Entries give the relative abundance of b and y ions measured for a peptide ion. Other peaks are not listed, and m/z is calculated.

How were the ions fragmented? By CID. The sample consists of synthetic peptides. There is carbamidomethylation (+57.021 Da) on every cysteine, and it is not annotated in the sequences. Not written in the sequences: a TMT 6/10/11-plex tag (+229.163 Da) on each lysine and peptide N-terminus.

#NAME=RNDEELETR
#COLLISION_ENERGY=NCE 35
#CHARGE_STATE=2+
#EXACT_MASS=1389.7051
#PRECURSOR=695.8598
       M/Z          I        Ion
   276.167        576         y2
   324.172         22       y5++
   386.271         76         b1
   405.209         76         y3
   437.217         87       b5++
   446.206         22       y7++
   493.759         33       b6++
   500.314        109         b2
   518.293        446         y4
   558.280         76       b7++
   608.804         33       b8++
   615.341       1000         b3
   647.336        446         y5
   744.384         87         b4
   776.378        652         y6
   873.426        293         b5
   891.405         98         y7
   986.510         33         b6
  1005.448         76         y8
  1115.553        696         b7
  1216.601        120         b8
END

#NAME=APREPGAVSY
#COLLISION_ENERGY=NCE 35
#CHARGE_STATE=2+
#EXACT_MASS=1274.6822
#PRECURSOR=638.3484
       M/Z          I        Ion
   182.081         20         y1
   269.113        190         y2
   301.207        290         b1
   368.182         30         y3
   390.732         10       b5++
   398.260         10         b2
   419.243         90       b6++
   439.219         20         y4
   439.722         10       y8++
   454.761        340       b7++
   496.240         40         y5
   504.295        630       b8++
   547.811       1000       b9++
   554.361        100         b3
   593.293        300         y6
   683.404        280         b4
   722.336         30         y7
   837.478         30         b6
   878.437         20         y8
   908.515        170         b7
   975.489        700         y9
  1007.584        280         b8
  1094.616         60         b9
END

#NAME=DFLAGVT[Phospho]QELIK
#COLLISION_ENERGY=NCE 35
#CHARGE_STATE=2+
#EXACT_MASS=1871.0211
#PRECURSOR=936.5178
       M/Z          I        Ion
   345.197        300         b1
   376.276        570         y1
   489.360        240         y2
   492.266        330         b2
   602.444        410         y3
   605.350        560         b3
   676.387        660         b4
   731.486        250         y4
   733.408        220         b5
   764.423         20      y11++
   832.477        510         b6
   859.545       1000         y5
  1013.491         10         b7
  1040.559        120         y6
  1139.627         20         y7
  1141.549         20         b8
  1196.649        350         y8
  1267.686        300         y9
  1270.592        160         b9
  1380.770         70        y10
  1383.676        110        b10
  1496.760        320        b11
  1527.839        200        y11
END

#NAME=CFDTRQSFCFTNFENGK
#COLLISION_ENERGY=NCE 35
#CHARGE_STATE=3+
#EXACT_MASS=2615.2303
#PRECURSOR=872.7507
       M/Z          I        Ion
   376.276         20         y1
   390.201         30         b1
   433.297         70         y2
   537.269         20         b2
   547.340         70         y3
   636.306         10       b8++
   652.296        520         b3
   676.383         50         y4
   716.321         40       b9++
   753.344         20         b4
   789.855         20      b10++
   790.374         30      y11++
   823.451         80         y5
   840.379        140      b11++
   854.404         30      y12++
   897.401         90      b12++
   909.445         10         b5
   932.454         10      y13++
   937.494         50         y6
   970.935         50      b13++
   982.978       1000      y14++
  1035.456        100      b14++
  1038.542         40         y7
  1040.491         20      y15++
  1092.477         90      b15++
  1114.026         40      y16++
  1120.988         20      b16++
  1185.610         50         y8
  1271.604         10         b8
END

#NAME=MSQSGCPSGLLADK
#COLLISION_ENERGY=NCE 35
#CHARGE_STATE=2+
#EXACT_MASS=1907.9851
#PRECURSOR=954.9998
       M/Z          I        Ion
   361.211        150         b1
   376.276       1000         y1
   448.243         90         b2
   491.303        240         y2
   515.311         20       y8++
   562.340        240         y3
   576.301        170         b3
   595.326         10       y9++
   663.333        190         b4
   667.353         10      y11++
   675.424        270         y4
   720.355        240         b5
   731.382         10      y12++
   774.898         30      y13++
   788.508         90         y5
   845.529        170         y6
   880.385        740         b6
   932.561        160         y7
   977.438         50         b7
  1029.614        830         y8
  1064.470        120         b8
  1121.492        120         b9
  1189.645        130         y9
  1234.576        210        b10
  1246.666        230        y10
  1333.698        290        y11
  1347.660        200        b11
  1418.697        160        b12
  1461.757         40        y12
  1533.724        750        b13
  1548.789        180        y13
END

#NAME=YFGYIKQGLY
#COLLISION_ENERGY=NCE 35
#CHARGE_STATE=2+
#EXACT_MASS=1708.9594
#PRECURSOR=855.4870
       M/Z          I        Ion
   393.234        160         b1
   540.302        120         b2
   597.323         90         b3
   615.868        250       b6++
   679.897        430       b7++
   708.408        620       b8++
   760.387        200         b4
   764.950       1000       b9++
   837.503        230         y5
   873.471        110         b5
   950.587        110         y6
  1113.651         60         y7
  1170.672        190         y8
  1230.729         40         b6
  1317.740        210         y9
END

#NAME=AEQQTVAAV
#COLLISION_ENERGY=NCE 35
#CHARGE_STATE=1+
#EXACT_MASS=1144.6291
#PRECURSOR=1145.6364
       M/Z          I        Ion
   430.250         50         b2
   558.308         80         b3
   686.367        180         b4
   787.415        360         b5
   886.483        790         b6
   957.520        890         b7
  1028.557       1000         b8
END

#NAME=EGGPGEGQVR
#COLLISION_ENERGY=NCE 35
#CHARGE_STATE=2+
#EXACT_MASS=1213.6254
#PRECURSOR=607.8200
       M/Z          I        Ion
   175.119         80         y1
   274.187         30         y2
   359.213        370         b1
   400.206         10       y8++
   402.246         40         y3
   416.234        160         b2
   428.717         20       y9++
   459.267        890         y4
   473.256        440         b3
   570.308         90         b4
   588.310         60         y5
   627.330        240         b5
   645.331         40         y6
   742.384        240         y7
   756.373       1000         b6
   799.406        170         y8
   813.394        130         b7
   856.427        720         y9
   941.453        490         b8
  1040.521        310         b9
END

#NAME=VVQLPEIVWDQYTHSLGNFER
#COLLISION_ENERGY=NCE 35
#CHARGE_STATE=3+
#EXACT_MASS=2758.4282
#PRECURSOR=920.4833
       M/Z          I        Ion
   304.162         12         y2
   311.651         12       y5++
   329.239        111         b1
   368.193         12       y6++
   411.709         37       y7++
   428.307        136         b2
   451.230         62         y3
   480.238        136       y8++
   530.762         74       y9++
   556.366        407         b3
   565.273        111         y4
   612.294         99      y10++
   622.294        568         y5
   669.450        790         b4
   676.323        309      y11++
   733.837        259      y12++
   735.378        432         y6
   766.502         49         b5
   822.410       1000         y7
   826.876        309      y13++
   876.410        383      y14++
   895.545        753         b6
   932.952         49      y15++
   959.469        593         y8
   969.520        185      b14++
   997.474        123      y16++
  1008.629        617         b7
  1013.036        432      b15++
  1046.000        173      y17++
  1060.517        938         y9
  1069.578        198      b16++
  1098.089        161      b17++
  1107.698        951         b8
  1155.110         99      b18++
  1166.572         62      y19++
  1216.106        173      y20++
  1223.580        346        y10
  1228.644        161      b19++
  1293.777        568         b9
  1351.639        173        y11
  1408.804        346        b10
  1466.666        247        y12
  1536.862         86        b11
  1652.745        198        y13
  1699.926         74        b12
  1751.814         62        y14
  1800.973         99        b13
END

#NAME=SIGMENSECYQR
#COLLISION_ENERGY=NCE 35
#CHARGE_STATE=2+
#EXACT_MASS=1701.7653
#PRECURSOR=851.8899
       M/Z          I        Ion
   303.178         40         y2
   317.202        390         b1
   430.286        350         b2
   466.241        100         y3
   487.308        320         b3
   608.740         20       y9++
   618.348        360         b4
   626.271        880         y4
   637.250         20      y10++
   693.792         20      y11++
   747.391        720         b5
   755.314        130         y5
   842.346        370         y6
   861.434        250         b6
   948.466        230         b7
   956.389        710         y7
  1077.508        790         b8
  1085.432        400         y8
  1216.472        200         y9
  1237.539        340         b9
  1273.494       1000        y10
  1386.578        430        y11
  1400.602        200        b10
  1528.661        290        b11
END

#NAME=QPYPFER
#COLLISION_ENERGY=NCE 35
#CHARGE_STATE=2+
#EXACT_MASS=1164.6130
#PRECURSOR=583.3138
       M/Z          I        Ion
   175.119         80         y1
   358.229        560         b1
   455.282         20         b2
   548.283         80         y4
   618.345        310         b3
   711.346         20         y5
   808.399       1000         y6
   862.466        100         b5
   991.509        260         b6
END

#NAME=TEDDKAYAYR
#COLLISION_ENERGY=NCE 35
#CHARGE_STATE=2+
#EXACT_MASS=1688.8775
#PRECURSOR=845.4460
       M/Z          I        Ion
   331.218         40         b1
   338.182         10         y2
   409.219         30         y3
   460.260        100         b2
   500.793        400       y6++
   524.290         30       b5++
   558.306        390       y7++
   559.808         60       b6++
   572.283        120         y4
   575.287        580         b3
   615.819        180       y8++
   641.340        100       b7++
   643.320         80         y5
   676.859        160       b8++
   680.341         30       y9++
   690.314        890         b4
   758.390        300       b9++
  1000.578       1000         y6
  1047.572         60         b5
  1115.605        570         y7
  1118.609         80         b6
  1230.632        100         y8
  1281.673         50         b7
  1352.710         50         b8
  1359.674         50         y9
  1515.773        120         b9
END

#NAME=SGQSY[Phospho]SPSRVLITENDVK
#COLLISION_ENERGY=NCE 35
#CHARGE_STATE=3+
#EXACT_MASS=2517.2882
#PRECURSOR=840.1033
       M/Z          I        Ion
   317.202         50         b1
   374.224         50         b2
   376.276        280         y1
   467.756         20       y6++
   475.344        730         y2
   502.282         80         b3
   524.298         10       y7++
   589.314         50         b4
   590.371        150         y3
   630.285        340       b9++
   679.819        290      b10++
   704.414        230         y4
   708.425        130      y10++
   736.361        300      b11++
   751.941         60      y11++
   792.903        610      b12++
   800.467        450      y12++
   832.344        200         b5
   833.457         60         y5
   843.427         10      b13++
   907.948        190      b14++
   919.376        150         b6
   934.504        360         y6
   964.969        130      b15++
   965.498        160      y14++
  1009.014        120      y15++
  1016.429         50         b7
  1022.483       1000      b16++
  1047.588        250         y7
  1072.017        120      b17++
  1073.043        190      y16++
  1101.554        130      y17++
  1103.461         50         b8
  1160.672        160         y8
  1259.562        120         b9
  1358.630         10        b10
  1471.714         10        b11
  1584.798         10        b12
END